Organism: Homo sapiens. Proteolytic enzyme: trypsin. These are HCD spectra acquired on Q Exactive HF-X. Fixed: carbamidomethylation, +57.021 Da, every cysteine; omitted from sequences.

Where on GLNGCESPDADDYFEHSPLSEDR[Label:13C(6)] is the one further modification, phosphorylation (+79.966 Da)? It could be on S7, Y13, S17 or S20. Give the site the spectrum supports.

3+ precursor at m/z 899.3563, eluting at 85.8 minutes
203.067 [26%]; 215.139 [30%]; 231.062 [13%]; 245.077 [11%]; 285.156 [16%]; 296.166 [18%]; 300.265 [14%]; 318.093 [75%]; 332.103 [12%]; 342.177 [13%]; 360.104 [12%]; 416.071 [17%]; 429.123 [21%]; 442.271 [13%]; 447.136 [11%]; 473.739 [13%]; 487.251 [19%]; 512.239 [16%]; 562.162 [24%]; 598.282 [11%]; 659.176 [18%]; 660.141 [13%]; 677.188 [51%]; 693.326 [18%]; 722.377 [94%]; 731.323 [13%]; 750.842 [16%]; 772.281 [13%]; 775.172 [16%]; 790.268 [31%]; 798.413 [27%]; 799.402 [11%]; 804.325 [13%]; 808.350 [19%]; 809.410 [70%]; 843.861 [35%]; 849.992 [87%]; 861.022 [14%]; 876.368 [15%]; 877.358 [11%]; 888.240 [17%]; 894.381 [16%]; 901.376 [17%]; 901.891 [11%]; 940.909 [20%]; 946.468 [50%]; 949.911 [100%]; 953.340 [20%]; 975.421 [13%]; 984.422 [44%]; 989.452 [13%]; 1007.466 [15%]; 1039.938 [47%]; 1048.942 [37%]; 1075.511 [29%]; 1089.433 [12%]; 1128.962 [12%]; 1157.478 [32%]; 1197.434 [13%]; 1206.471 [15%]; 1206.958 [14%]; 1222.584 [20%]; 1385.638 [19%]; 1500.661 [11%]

Placement on S7 fits y14²⁺ at 843.861, y16²⁺ at 949.911 and y11 at 1385.638; placement on Y13 does not. Compatible with y7 at 809.410, y8 at 946.468 and y16²⁺ at 949.911: S7. Not compatible: S17. Take y6 at 722.377, y7 at 809.410 and y16²⁺ at 949.911: this evidence fits S7 and not S20. The modified site is S7, giving GLNGCES[Phospho]PDADDYFEHSPLSEDR[Label:13C(6)].

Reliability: almost certain, 99%
Interpreted peaks: 949.91 = y16²⁺, 722.38 = y6, 809.41 = y7, 946.47 = y8, 984.42 = y17-H3PO4²⁺, 1048.94 = y18-H3PO4²⁺, 843.86 = y14²⁺, 1157.48 = y20-H3PO4²⁺, 1075.51 = y9, 203.07 = int. DD-CO, 940.91 = y16-H2O²⁺, 1222.58 = y10, 1385.64 = y11, 808.35 = y13²⁺, 693.33 = y11²⁺, 296.17 = y2, 901.38 = y15²⁺, 285.16 = b3, 512.24 = y4, 750.84 = y12²⁺, 1206.47 = y20²⁺, 231.06 = int. DD, 473.74 = y8²⁺, 342.18 = b4, 1128.96 = y19-H3PO4²⁺, 332.10 = int. NGC, 245.08 = int. ED, 1500.66 = y12